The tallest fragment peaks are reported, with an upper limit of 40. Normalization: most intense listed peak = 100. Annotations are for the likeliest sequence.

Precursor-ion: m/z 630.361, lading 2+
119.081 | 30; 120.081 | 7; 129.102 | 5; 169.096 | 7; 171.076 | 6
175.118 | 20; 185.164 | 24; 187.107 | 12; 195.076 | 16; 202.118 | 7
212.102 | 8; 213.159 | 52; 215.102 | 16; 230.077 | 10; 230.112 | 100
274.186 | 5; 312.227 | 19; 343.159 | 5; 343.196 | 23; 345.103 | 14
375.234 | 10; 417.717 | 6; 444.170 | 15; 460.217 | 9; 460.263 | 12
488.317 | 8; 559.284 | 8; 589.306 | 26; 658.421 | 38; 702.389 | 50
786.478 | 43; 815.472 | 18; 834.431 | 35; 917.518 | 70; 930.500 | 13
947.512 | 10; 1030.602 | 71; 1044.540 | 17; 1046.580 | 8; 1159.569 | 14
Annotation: 175.118 y_1 | 202.118 a_2 | 212.102 b_2-H2O | 230.112 b_2 | 343.196 b_3 | 375.234 y_3 | 488.317 y_4 | 658.421 y_6 | 786.478 y_7 | 917.518 y_8 | 1030.602 y_9
Assignment: TQIMQGLLSIR (99%)
Modified residues: none; Formula: C54H98N16O16S; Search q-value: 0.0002; Measured neutral mass: 1258.707 Da; Order not shown by the fragments: T1-Q2, G6-L7, S9-I10

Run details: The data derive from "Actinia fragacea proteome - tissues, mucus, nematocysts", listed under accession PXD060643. The sample was prepared from Actinia fragacea. The sample: extract: SDT buffer protein extract, trypsin digest. The proteins underwent trypsin digestion. What were the spectra measured on? Q Exactive HF.